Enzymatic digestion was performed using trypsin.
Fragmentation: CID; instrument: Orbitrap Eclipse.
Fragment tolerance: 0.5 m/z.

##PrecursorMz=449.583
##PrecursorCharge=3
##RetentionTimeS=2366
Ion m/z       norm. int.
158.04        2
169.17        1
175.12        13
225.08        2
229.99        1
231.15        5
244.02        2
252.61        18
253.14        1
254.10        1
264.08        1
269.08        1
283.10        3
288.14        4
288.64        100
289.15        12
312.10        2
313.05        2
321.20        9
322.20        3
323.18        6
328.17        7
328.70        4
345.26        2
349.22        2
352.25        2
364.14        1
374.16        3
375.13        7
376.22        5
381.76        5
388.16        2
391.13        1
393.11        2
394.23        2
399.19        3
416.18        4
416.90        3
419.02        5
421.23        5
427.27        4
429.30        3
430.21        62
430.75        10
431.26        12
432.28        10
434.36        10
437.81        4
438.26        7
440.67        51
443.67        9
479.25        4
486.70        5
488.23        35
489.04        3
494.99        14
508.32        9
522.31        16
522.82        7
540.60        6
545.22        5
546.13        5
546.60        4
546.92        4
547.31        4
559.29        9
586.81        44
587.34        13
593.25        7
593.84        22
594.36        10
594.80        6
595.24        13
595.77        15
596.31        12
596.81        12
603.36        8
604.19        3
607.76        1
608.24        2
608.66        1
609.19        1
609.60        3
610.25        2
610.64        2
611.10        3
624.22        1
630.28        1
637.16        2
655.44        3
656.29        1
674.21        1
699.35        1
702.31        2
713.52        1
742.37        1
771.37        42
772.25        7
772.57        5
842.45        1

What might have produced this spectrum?
(+304.21)-RDPADIAER
Probability correct: 0.99
Close rivals: none found

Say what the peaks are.
175.12 (y1); 375.13 (y3); 488.23 (y4); 603.36 (y5); 771.37 (y7); 288.64 (b2++); 430.21 (b5++); 522.31 (b7++); 586.81 (b8++); 559.29 (b2-NH3); 489.04 (y4 isotope); 604.19 (y5 isotope); 772.25 (y7 isotope)

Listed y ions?
y1, y3, y4, y5 and y7.

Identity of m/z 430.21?
The peak at m/z 430.21 is assigned to b5++, which represents the first 5 residues (RDPAD), charge 2+.